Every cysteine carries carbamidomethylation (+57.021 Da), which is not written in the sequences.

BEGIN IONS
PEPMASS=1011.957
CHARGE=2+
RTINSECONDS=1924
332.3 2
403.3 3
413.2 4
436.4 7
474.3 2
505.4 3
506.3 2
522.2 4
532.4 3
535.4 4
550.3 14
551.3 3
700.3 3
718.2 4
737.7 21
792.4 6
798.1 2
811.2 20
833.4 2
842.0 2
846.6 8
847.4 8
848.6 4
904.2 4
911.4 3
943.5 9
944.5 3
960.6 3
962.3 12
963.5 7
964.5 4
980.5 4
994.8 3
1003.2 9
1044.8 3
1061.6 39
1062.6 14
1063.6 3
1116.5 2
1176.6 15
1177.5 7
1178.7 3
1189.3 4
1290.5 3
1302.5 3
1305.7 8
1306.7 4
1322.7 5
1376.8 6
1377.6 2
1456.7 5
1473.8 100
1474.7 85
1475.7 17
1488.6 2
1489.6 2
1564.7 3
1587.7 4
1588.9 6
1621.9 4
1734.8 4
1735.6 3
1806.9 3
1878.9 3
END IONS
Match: MAEAFPAEDPGDAADVFAAK (high, 99%)
Bond coverage: 13 of 19
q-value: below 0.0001
Source protein: Zinc-ribbon domain-containing protein (PTZ04_06055, A0ABT5ULK7)
Species: Eubacterium limosum
Order not fixed by the main ion series: M1-E3, P10-G11, A14-D15, A18-K20
Fragment annotation: b(3) at 332.3; b(4) at 403.3; y(4) at 436.4; b(5)-H2O at 532.4; y(5) at 535.4; b(5) at 550.3; b(5) isotope at 551.3; b(7)-H2O at 700.3; y(15)++ at 737.7; y(8) at 792.4; y(16)++ at 811.2; y(17)++ at 846.6; b(8) at 847.4; b(8) isotope at 848.6; b(9) at 962.3; b(9) isotope at 963.5; prec-H2O++ at 1003.2; y(11) at 1061.6; y(11) isotope at 1062.6; b(11) at 1116.5; y(12) at 1176.6; y(12) isotope at 1177.5; b(13) at 1302.5; y(13) at 1305.7; y(13) isotope at 1306.7; y(14) at 1376.8; y(14) isotope at 1377.6; y(15)-NH3 at 1456.7; y(15) at 1473.8; y(15) isotope at 1474.7; b(15) at 1488.6; b(15) isotope at 1489.6; b(16) at 1587.7; b(17) at 1734.8; b(17) isotope at 1735.6

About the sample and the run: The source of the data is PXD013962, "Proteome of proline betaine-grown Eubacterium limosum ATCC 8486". Species: Eubacterium limosum. Sample details: strain: ATCC 8486; material: cells; medium: defined medium with 50 mM proline betaine; treatment: growth substrate proline betaine. The protease used was trypsin. Spectra from Orbitrap Fusion. The fragment scans are low resolution (about ±0.5 m/z).